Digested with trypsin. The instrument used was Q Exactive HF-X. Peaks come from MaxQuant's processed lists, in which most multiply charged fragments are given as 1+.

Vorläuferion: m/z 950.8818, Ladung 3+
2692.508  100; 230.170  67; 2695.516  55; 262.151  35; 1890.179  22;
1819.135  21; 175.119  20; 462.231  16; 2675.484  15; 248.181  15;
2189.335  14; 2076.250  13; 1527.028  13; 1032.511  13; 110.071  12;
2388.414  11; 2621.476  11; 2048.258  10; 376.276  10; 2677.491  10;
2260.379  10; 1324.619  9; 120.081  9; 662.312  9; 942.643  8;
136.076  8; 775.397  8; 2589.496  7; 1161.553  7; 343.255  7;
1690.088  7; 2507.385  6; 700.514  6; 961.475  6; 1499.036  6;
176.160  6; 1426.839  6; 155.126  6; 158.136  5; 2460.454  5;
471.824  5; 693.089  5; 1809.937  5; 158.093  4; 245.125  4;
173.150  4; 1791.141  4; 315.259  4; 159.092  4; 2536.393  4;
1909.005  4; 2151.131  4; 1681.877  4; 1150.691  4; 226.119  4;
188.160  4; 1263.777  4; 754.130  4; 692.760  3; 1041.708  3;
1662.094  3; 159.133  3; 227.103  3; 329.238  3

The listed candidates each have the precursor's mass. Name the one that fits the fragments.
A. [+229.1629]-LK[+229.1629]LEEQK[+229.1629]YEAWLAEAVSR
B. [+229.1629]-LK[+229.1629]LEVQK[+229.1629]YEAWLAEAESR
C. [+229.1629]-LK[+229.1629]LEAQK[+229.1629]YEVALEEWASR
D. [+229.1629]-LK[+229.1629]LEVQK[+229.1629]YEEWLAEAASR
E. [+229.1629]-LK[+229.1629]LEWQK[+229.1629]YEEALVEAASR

The peptide is [+229.1629]-LK[+229.1629]LEVQK[+229.1629]YEAWLAEAESR (B). The matched b and y ions number 9 for A, 27 for B, 11 for C, 18 for D and 9 for E.

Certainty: 0.99
Ion assignments: 136.076 = immonium Y, 158.093 = y1-NH3, 159.092 = immonium W, 175.119 = y1, 230.170 = whole tag, 245.125 = y2-NH3, 262.151 = y2, 315.259 = a1, 343.255 = b1, 462.231 = y4, 471.824 = b4(2+), 662.312 = y6, 700.514 = b2, 775.397 = y7, 942.643 = b4, 961.475 = y8, 1032.511 = y9, 1041.708 = b5, 1161.553 = y10, 1324.619 = y11, 1499.036 = a7, 1527.028 = b7, 1662.094 = a8, 1681.877 = y12, 1690.088 = b8, 1791.141 = a9, 1809.937 = y13, 1819.135 = b9, 1890.179 = b10, 1909.005 = y14, 2048.258 = a11, 2076.250 = b11, 2151.131 = y16, 2189.335 = b12, 2260.379 = b13, 2460.454 = b15, 2589.496 = b16